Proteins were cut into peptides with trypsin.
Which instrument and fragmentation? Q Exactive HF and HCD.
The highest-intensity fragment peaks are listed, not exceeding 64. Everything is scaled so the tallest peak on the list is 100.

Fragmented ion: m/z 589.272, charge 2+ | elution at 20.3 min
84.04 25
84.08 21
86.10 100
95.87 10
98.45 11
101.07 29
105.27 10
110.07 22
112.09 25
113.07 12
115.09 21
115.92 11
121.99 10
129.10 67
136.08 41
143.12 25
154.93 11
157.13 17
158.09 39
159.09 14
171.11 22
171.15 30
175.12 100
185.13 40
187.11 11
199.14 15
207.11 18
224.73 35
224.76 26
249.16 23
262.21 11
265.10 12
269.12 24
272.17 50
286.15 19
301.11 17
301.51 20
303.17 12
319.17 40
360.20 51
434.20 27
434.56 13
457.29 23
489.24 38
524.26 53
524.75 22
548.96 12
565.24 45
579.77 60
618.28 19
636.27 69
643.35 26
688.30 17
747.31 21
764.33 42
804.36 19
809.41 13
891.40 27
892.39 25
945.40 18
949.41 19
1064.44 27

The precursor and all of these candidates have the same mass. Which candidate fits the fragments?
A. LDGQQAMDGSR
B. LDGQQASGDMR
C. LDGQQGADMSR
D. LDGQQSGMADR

Candidate A, LDGQQAMDGSR. Count the b and y ions that match: 9 for A, 7 for B, 6 for C and 6 for D.

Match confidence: 0.99
Peak assignments:
84.04,imm(Q-NH3)
86.10,imm(L/I)
101.07,imm(Q)
112.09,imm(R-NH3)
158.09,y1-NH3
175.12,y1
301.11,internal DGQ
319.17,y3
434.20,y4
565.24,y5
636.27,y6
747.31,y7-NH3
764.33,y7
892.39,y8
949.41,y9
1064.44,y10